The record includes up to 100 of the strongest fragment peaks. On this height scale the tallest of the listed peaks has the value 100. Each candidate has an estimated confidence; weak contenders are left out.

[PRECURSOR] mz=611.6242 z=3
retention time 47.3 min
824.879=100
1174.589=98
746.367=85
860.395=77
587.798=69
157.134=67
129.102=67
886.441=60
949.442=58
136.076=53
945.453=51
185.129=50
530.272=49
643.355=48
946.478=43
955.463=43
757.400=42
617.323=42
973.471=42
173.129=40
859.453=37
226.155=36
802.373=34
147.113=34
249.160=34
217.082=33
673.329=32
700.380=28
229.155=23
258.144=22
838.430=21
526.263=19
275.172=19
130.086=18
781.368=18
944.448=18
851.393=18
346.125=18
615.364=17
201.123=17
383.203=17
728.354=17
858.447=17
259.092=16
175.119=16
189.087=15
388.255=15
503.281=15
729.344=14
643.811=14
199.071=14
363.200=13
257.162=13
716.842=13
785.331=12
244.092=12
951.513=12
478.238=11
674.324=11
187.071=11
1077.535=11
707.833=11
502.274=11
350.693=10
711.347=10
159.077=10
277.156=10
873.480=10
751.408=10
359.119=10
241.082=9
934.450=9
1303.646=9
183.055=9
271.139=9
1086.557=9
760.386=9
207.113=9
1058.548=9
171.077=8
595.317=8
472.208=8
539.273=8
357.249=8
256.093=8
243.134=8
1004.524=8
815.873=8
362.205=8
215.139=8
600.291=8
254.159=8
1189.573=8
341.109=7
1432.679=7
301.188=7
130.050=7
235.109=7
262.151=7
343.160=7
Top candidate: IASEEEPKFEFYTSR, 0.90
PTMs: none; Theoretical neutral mass: 1831.8628 Da; Matched intensity: 38%; Bonds covered: 14 of 14; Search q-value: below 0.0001; Neutral mass: 1831.851 Da; Residues whose order the peaks leave open: none
Interpreted peaks:
m/z 175.119: y1
m/z 262.151: y2
m/z 363.200: y3
m/z 526.263: y4
m/z 673.329: y5
m/z 802.373: y6
m/z 949.442: y7
m/z 1077.535: y8
m/z 539.273: y8++
m/z 1174.589: y9
m/z 587.798: y9++
m/z 1303.646: y10
m/z 1432.679: y11
m/z 716.842: y11++
m/z 781.368: y12++
m/z 824.879: y13++
m/z 860.395: y14++
m/z 185.129: b2
m/z 530.272: y8-H2O++
m/z 643.811: y10-NH3++
m/z 707.833: y11-H2O++
m/z 815.873: y13-H2O++
m/z 851.393: y14-H2O++
m/z 157.134: a2
m/z 346.125: SEE internal
m/z 136.076: imm(Y)
Likely also present: RPEFIGGESLENDLQK [z=3] - y1 147.113, b2 254.159, y2 275.172, b3 383.203, y3 388.255, y4 503.281, y5 617.323, b5 643.355, b6 700.380, y6 746.367, b7 757.400, y7 859.453, b8 886.441, b9 973.471, b10 1086.557, y11 1189.573

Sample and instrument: The sample comes from Maribacter sp. MAR_2009_72. Recorded for this sample: strain: MAR_2009_72 (DSM 29384); material: cells; medium: HaHa_100V with 0.3 g/L casamino acids; treatment: galactose; dose: 2 g/L; time: harvest at OD600 0.25. Protein cleavage by trypsin. Note that the data were acquired on Q Exactive HF with HCD fragmentation.